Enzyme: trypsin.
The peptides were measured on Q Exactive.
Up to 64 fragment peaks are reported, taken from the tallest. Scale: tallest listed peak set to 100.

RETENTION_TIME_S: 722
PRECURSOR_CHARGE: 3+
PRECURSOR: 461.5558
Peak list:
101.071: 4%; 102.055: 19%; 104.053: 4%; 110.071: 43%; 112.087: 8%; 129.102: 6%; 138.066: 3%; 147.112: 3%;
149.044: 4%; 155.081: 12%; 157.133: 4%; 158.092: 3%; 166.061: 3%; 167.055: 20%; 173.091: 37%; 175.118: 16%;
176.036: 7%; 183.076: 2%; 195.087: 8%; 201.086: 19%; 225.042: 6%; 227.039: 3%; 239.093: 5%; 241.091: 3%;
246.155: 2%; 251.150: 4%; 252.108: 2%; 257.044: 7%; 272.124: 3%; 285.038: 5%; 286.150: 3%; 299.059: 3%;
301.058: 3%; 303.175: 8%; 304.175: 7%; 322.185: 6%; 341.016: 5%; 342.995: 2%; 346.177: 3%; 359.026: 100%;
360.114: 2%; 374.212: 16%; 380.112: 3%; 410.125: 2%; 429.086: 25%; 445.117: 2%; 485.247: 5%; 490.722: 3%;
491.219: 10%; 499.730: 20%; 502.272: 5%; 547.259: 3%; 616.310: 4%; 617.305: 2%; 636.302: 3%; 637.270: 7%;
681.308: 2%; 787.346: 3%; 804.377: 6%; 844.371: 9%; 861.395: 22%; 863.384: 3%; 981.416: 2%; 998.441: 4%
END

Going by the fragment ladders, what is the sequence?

The precursor ion at m/z 461.5558 carries charge 3+, so its neutral mass is 1381.646 Da.

y ladder from the C-terminus, baseline water + proton = 19.018:
y1 175.118: +156.100 = R
y2 303.175: +128.057 = Q
y3 374.212: +71.037 = A
y4 502.272: +128.060 = Q
y5 616.310: +114.038 = N
y7 804.377: +188.067 = tentatively G + M, or S + T, order unknown
y8 861.395: +57.018 = G
y9 998.441: +137.046 = H
From the last y ion to the whole peptide (MH+): 384.21 = a gap of unknown composition

For the b series, read from the N-terminus and start from a proton (1.007):
b2 201.086: +200.079 = tentatively A + E, or C + P, order unknown
b3 272.124: +71.038 = A
b? 636.302: +364.178 = a gap of unknown composition

The complement of y 998.441 lies 113.10 from b 272.124: L/I
The complement of y 804.377 lies 57.02 from b 636.302: G
The complement of y 616.310 lies 131.05 from b 636.302: M

Sequence with mass gaps: {200.079}ALHGGMNQAQR. Read L as L or I.

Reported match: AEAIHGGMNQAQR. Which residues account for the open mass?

200.079 Da is AE, whose residues add up to 200.080.
Total: 1381.652 Da calculated, 1381.646 Da from the precursor.

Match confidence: 99%
Marked peaks:
110.071,Imm-H
173.091,a2
861.395,y8
499.730,y9++
102.055,Imm-E
201.086,b2
175.118,y1
374.212,y3
491.219,y9-NH3++
844.371,y8-NH3
303.175,y2
195.087,internal HG
112.087,Imm-R-NH3
322.185,internal AIH
804.377,y7
502.272,y4
485.247,y4-NH3
101.071,Imm-Q
616.310,y5
104.053,Imm-M
251.150,internal IH
998.441,y9
286.150,y2-NH3
158.092,y1-NH3
636.302,b7
787.346,y7-NH3
272.124,b3
863.384,b9-H2O
981.416,y9-NH3
183.076,b2-H2O
252.108,internal HGG